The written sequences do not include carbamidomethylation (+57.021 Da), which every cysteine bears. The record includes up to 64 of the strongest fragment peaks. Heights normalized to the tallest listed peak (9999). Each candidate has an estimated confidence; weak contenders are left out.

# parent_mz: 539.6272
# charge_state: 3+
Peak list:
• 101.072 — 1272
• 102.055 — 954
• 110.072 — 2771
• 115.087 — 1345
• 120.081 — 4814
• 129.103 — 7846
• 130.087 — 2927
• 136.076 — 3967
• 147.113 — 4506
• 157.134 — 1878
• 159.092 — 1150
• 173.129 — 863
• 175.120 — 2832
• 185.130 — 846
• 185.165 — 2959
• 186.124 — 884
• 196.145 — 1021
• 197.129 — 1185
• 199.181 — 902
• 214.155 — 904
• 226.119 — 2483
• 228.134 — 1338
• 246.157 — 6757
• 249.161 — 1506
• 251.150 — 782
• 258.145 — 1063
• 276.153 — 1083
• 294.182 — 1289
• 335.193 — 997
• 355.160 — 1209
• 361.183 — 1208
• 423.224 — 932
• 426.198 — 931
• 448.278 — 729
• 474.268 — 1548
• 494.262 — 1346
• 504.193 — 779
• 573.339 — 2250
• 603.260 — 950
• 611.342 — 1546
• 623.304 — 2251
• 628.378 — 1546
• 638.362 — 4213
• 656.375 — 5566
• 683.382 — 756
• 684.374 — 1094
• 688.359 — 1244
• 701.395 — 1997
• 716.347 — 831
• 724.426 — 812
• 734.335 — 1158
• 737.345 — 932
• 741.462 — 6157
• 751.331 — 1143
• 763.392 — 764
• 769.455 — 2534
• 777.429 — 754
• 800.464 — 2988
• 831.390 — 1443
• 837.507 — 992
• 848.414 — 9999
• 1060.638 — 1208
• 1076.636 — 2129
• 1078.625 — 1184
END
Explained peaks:
147.113 y1
276.153 y2
423.224 y3
494.262 y4
623.304 y5
848.414 y7
656.375 b6
769.455 b7
129.103 y1-H2O
130.087 y1-NH3
258.145 y2-H2O
734.335 y6-NH3
831.390 y7-NH3
638.362 b6-H2O
628.378 a6
741.462 a7
355.160 internal-PQE
426.198 internal-PQEA
101.072 imm. Q
102.055 imm. E
120.081 imm. F
Possible sequences:
- IRELGSLPQEAFEK - 99%
Modified residues: none; Mass error: +1.7 ppm; Share of listed intensity explained: 49%; Cleavages seen: 7 of 13; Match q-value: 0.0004; Protein match: Structural maintenance of chromosomes protein 3 (SMC3, Q9UQE7); Precursor neutral mass: 1615.860 Da; Order taken from the database: I1-S6, P8-Q9

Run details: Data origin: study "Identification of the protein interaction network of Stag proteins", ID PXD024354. The sample was sourced from Homo sapiens. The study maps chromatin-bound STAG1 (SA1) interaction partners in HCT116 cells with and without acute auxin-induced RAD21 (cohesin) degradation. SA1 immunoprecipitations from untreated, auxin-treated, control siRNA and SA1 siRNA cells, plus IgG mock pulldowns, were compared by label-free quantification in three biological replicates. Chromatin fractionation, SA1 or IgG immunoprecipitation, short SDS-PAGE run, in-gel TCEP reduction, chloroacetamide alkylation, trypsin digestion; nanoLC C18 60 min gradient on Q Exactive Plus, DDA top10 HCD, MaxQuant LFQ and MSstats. Conditions of this sample: strain: HCT116 RAD21-mAID-mClover OsTIR1; material: chromatin-bound protein immunoprecipitate. The digestion used trypsin. Fragment m/z values are singly charged equivalents where a charge could be assigned, and as recorded otherwise.